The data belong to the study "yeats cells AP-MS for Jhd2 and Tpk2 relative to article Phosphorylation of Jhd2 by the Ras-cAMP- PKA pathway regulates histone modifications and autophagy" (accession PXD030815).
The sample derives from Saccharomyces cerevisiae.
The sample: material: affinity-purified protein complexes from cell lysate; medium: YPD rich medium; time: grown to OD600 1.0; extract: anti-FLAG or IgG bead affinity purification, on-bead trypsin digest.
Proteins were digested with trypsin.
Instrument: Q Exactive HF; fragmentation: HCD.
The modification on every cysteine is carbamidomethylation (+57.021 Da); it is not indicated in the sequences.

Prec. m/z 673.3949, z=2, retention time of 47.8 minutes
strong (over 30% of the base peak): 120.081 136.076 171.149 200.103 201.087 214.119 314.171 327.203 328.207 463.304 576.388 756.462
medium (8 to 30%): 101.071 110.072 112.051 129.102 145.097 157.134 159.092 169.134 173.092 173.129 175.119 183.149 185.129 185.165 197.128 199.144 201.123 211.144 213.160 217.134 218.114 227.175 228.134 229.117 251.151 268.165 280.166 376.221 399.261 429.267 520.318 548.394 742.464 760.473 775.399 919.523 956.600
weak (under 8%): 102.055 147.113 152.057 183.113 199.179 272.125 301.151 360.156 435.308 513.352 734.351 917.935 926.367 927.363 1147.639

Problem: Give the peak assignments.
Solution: 147.113 (y1), 376.221 (y4), 756.462 (y8), 919.523 (y9), 1147.639 (y11), 199.144 (b2), 314.171 (b3), 129.102 (y1-H2O), 171.149 (a2), 136.076 (Imm-Y)

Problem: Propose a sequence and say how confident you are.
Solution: VVDIYPGLIATGK
Estimated confidence: probable, 90%
Alternatives: none in contention

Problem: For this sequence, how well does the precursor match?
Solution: The mass error is +7.4 ppm, as the calculated m/z is 673.3899.